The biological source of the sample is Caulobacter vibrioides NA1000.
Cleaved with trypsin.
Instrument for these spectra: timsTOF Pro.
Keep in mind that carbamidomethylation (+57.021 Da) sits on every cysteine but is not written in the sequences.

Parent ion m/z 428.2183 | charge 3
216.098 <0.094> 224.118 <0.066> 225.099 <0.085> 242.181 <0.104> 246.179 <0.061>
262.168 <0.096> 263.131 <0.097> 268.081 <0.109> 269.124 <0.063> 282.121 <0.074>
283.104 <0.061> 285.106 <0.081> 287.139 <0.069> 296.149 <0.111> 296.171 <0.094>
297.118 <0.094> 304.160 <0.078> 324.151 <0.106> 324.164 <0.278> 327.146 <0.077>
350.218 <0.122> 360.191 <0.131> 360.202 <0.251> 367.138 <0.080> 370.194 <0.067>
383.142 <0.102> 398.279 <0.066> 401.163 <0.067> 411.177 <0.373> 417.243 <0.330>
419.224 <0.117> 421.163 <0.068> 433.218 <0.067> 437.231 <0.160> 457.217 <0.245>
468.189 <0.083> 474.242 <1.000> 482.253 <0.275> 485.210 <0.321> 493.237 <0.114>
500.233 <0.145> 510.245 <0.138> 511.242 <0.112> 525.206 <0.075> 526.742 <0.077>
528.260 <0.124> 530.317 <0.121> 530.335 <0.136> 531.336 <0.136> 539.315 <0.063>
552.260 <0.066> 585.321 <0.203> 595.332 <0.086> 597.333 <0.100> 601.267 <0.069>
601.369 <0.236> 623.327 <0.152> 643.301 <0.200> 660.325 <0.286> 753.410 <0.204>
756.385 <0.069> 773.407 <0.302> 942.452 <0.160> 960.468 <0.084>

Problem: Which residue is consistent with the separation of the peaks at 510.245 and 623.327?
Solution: The gap amounts to 113.082; the matching residue is leucine or isoleucine (L/I) at residue mass 113.084.

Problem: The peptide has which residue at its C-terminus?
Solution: The residue is arginine (R).

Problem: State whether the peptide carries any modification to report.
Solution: No modifications to list.

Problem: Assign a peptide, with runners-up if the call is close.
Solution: VSHWLWNQGR - very strong, 99%

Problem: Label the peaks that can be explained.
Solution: y3 at 360.202, y4 at 474.242, y5 at 660.325, y6 at 773.407, b3 at 324.164, b4 at 510.245, b5 at 623.327, y4-NH3 at 457.217, y5-NH3 at 643.301, y6-NH3 at 756.385, y7-NH3 at 942.452, a3 at 296.171, a4 at 482.253, a5 at 595.332, internal SHW at 411.177, internal HWL at 437.231
Probably mixed in: LKVDEPALIER (3+, m/z 428.25): y2 at 304.160, y3 at 417.243, b5 at 585.321, y5 at 601.369, b7 at 753.410